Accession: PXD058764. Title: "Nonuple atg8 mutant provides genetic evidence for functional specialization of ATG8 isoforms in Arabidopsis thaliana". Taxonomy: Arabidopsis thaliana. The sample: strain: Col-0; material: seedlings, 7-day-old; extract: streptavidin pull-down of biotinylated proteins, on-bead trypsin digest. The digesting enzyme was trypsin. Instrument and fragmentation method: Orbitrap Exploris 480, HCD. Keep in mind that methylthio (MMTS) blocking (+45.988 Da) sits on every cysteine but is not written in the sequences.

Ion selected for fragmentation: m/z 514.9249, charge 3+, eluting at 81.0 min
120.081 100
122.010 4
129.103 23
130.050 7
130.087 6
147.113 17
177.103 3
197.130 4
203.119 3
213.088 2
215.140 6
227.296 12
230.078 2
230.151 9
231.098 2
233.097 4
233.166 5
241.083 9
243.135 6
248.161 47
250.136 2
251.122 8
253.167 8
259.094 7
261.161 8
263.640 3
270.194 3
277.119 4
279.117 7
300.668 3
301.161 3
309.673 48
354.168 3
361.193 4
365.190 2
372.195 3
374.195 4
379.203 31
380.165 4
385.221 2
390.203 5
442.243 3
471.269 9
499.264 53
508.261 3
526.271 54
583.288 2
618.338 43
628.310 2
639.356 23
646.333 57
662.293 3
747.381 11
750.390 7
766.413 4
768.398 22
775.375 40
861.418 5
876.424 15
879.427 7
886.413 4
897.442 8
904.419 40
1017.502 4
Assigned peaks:
| m/z | ion |
|---|---|
| 147.113 | y1 |
| 248.161 | y2 |
| 379.203 | y3 |
| 526.271 | y4 |
| 263.640 | y4^2 |
| 639.356 | y5 |
| 768.398 | y6 |
| 897.442 | y7 |
| 270.194 | b2 |
| 385.221 | b3 |
| 442.243 | b4 |
| 499.264 | b5 |
| 250.136 | b5^2 |
| 646.333 | b6 |
| 775.375 | b7 |
| 904.419 | b8 |
| 1017.502 | b9 |
| 129.103 | y1-H2O |
| 130.087 | y1-NH3 |
| 230.151 | y2-H2O |
| 361.193 | y3-H2O |
| 508.261 | y4-H2O |
| 750.390 | y6-H2O |
| 879.427 | y7-H2O |
| 253.167 | b2-NH3 |
| 886.413 | b8-H2O |
| 471.269 | a5 |
| 618.338 | a6 |
| 747.381 | a7 |
| 876.424 | a8 |
| 215.140 | EI-CO internal |
| 230.078 | DGG internal |
| 231.098 | EE-CO internal |
| 233.097 | MT internal |
| 233.166 | IF-CO internal |
| 241.083 | EE-H2O internal |
| 243.135 | EI internal |
| 251.122 | FM-CO internal |
| 259.094 | EE internal |
| 261.161 | IF internal |
| 277.119 | FE internal |
| 279.117 | FM internal |
| 372.195 | EIF-H2O internal |
| 380.165 | FMT internal |
| 390.203 | EIF internal |
| 120.081 | F immonium |
Leading candidate: LRDGGFEEIFMTK (firm)
PTMs: none; Monoisotopic mass: 1541.7548 Da; Observed mass: 1541.753 Da; Order not shown by the fragments: L1-R2